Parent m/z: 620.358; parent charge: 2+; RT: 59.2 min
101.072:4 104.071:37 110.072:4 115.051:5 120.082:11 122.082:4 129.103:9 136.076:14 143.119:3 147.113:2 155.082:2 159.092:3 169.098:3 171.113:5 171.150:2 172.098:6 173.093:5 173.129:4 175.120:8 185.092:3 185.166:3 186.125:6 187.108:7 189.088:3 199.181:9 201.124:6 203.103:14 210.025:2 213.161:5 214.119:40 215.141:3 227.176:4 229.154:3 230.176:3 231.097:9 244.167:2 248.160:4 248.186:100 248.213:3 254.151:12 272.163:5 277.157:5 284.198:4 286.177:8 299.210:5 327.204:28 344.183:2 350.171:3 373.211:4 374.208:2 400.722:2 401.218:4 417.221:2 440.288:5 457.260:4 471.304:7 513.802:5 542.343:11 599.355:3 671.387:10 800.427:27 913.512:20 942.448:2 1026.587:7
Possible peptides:
1. [Carbamyl]-AVLIEEAPAKR: 75%
Ions assigned: b1 (115.05), y1 (175.12), a2 (186.13), b2 (214.12), a3 (299.21), b3 (327.20), y7++ (400.72), b4 (440.29), y8++ (457.26), y4 (471.30), y9++ (513.80), y5 (542.34), y6 (671.39), y7 (800.43), y8 (913.51)

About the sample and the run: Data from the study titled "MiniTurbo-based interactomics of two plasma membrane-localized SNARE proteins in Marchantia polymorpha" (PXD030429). Origin (species): Marchantia polymorpha. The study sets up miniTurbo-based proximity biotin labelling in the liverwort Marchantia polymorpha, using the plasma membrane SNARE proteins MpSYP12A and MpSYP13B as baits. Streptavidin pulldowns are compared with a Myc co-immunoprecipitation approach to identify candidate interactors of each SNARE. Cleavage enzyme: trypsin. Acquired on Q Exactive with HCD.